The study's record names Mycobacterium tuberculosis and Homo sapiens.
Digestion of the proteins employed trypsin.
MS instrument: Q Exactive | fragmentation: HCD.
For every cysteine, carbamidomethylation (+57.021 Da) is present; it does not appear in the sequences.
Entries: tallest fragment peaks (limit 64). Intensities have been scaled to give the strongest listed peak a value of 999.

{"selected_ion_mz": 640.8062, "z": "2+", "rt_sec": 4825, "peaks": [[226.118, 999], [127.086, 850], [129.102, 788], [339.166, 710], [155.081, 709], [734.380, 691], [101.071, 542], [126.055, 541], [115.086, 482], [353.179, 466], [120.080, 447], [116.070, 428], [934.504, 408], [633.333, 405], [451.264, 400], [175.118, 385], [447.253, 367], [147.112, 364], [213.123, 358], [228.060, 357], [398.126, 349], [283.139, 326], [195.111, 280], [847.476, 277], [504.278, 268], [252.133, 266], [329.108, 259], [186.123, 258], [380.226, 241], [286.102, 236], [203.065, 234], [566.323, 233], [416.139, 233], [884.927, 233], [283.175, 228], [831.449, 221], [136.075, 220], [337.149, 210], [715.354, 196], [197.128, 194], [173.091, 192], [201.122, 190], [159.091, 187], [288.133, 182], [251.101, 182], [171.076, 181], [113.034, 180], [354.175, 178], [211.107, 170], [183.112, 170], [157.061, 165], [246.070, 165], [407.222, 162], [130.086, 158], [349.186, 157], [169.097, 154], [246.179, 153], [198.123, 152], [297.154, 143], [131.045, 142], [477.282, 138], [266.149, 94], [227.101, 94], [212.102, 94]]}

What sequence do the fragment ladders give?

Since the precursor at m/z 640.8062 has charge 2+, its neutral mass is 1279.598 Da.

y series, read from the C-terminus, beginning at water plus a proton (19.018):
y1 147.112: +128.094 = K
y2 246.179: +99.067 = V
y4 447.253: +201.074 = a gap that may be N + S (this step gives no order)
y5 633.333: +186.080 = W
y6 734.380: +101.047 = T
y7 847.476: +113.096 = L/I
y8 934.504: +87.028 = S
From the final y ion to the full peptide (MH+): 346.10 = a gap that may be C(+57.02) + W (this step gives no order)

b series, reading in from the N-terminus, initial value a proton (1.007):
b1 131.045: +130.038 = S with the terminal +43.01
b2 246.070: +115.025 = D

b 246.070 plus y 934.504 differs from the neutral mass plus two protons by 101.04 = T

What the steps support is (+43.01)-SDTSLTW[201.074]VK; they leave the rest open. L = Leu or Ile.

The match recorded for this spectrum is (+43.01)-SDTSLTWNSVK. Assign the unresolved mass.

The gap of 201.074 is NS, calculated 201.075.
Whole peptide: calculated 1279.604 Da, measured 1279.598.

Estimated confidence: 0.85
Marked peaks:
129.102: y1-H2O
130.086: y1-NH3
131.045: b1
147.112: y1
159.091: imm. W
228.060: b2-H2O
246.070: b2
246.179: y2
329.108: b3-H2O
416.139: b4-H2O
447.253: y4
633.333: y5
734.380: y6
847.476: y7
934.504: y8